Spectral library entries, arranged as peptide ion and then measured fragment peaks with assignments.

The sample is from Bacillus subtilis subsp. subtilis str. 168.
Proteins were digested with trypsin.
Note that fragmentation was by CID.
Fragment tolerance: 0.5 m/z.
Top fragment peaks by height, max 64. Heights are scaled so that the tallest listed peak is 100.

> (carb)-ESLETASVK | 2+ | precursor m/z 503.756
173.08|3 b1, 213.12|1,
242.21|1, 260.08|2,
281.11|3, 333.26|6 y3,
355.09|4 b3-H2O, 373.11|4 b3,
404.23|2 y4, 405.18|2,
408.70|8 y8-H2O^2+, 415.24|1,
430.54|1, 436.05|1,
441.34|1, 444.91|1,
460.41|4, 461.29|2,
464.30|2, 472.55|2,
473.37|6, 481.45|3,
482.25|6, 485.61|6,
486.35|3, 487.32|2,
494.73|100 prec-H2O^2+, 495.65|3,
603.19|3 b5, 620.45|1,
621.40|1, 634.32|16 y6,
648.62|13, 649.40|1,
656.35|4 b6-H2O, 690.03|1,
747.46|3 y7, 816.35|1,
834.42|16 y8, 842.57|2,
859.68|1, 877.44|1
Chance of being right: 85%